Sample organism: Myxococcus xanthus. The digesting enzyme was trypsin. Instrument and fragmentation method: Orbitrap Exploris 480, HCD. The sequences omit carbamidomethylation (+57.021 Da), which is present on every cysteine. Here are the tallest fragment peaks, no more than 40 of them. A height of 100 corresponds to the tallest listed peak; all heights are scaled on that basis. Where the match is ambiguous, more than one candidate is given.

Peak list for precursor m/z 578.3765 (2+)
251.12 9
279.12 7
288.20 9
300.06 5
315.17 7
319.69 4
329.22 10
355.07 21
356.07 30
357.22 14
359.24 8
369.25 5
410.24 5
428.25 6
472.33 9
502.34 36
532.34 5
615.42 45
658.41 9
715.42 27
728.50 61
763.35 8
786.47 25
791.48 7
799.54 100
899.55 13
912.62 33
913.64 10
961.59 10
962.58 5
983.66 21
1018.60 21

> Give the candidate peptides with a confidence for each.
{"ATALALLTLLR": 0.99}

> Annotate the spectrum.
[(799.54, "y7"), (728.50, "y6"), (615.42, "y5"), (502.34, "y4"), (912.62, "y8"), (983.66, "y9"), (357.22, "b4"), (329.22, "a4"), (288.20, "y2"), (428.25, "b5"), (410.24, "b5-H2O"), (369.25, "internal-ALAL")]
Likely co-fragmented peptide: FMVAANEAIAGWLLAR (3+), giving b2 279.12, y3 359.24, y4 472.33, y6 715.42, b7 763.35, y7 786.47